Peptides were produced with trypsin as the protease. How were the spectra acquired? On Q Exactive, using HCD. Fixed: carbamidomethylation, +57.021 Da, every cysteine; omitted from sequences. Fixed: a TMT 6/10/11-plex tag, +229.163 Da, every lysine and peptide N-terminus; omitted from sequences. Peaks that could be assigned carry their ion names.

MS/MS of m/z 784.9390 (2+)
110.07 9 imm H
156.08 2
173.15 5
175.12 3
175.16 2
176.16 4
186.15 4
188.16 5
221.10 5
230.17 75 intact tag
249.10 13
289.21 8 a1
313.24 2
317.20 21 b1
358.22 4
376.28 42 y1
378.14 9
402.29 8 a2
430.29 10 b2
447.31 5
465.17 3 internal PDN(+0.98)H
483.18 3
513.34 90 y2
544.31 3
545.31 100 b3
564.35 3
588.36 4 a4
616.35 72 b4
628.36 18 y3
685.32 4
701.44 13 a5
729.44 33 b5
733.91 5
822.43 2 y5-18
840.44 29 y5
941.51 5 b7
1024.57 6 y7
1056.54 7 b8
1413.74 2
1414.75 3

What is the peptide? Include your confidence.
- SLDAIPDN(+0.98)HK (prob. 99%)

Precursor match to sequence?
The error is +1.5 ppm, given a calculated m/z of 784.9379.

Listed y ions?
y1, y2, y3, y5 and y7.